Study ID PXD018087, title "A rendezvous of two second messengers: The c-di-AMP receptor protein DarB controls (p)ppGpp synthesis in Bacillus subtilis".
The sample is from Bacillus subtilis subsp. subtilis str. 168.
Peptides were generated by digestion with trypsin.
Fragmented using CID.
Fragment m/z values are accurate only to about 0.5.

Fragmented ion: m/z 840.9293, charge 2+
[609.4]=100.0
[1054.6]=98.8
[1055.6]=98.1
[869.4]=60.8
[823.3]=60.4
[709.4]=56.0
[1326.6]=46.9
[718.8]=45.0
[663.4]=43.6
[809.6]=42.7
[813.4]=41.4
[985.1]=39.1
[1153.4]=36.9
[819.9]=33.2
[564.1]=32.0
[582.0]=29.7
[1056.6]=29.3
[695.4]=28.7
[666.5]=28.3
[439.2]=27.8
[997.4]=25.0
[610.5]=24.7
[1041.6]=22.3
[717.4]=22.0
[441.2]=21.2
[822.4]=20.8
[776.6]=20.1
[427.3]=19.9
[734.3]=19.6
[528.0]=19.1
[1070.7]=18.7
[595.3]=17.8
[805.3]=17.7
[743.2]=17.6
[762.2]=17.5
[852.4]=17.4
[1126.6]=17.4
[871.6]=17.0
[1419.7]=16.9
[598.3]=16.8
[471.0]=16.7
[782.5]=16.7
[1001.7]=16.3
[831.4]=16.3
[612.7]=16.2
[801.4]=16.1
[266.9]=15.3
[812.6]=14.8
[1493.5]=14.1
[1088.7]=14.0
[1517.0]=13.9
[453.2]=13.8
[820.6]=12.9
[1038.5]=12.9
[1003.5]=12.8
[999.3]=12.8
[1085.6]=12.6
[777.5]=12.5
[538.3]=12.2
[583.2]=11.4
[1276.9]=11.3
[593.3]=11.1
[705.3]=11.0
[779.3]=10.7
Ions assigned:
869.4 → y7
997.4 → y8 +Q
1054.6 → y9 +G
1153.4 → y10 +V
663.4 → y12^2 +AT
427.3 → b4
812.6 → b8
1419.7 → b13
705.3 → y6-NH3
852.4 → y7-NH3
609.4 → b6-H2O
666.5 → b7-H2O
1088.7 → b10-H2O
528.0 → y9^2 or b5
610.5 → b6-H2O 13C
Best candidate: LLEATVGQFM[Oxidation]IEADK
How sure: confident, 99%
Could also be: -
Modifications: oxidation on M10
Calculated monoisotopic mass: 1679.8440 Da
Explained intensity: 31%
Backbone bonds with an ion: 7 of 14
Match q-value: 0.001
From protein: Cyclic di-AMP receptor B (darB, O31698)
Specificity: one end was not made by the enzyme
Order not shown by the fragments: L1-E3, F9-A13, D14-K15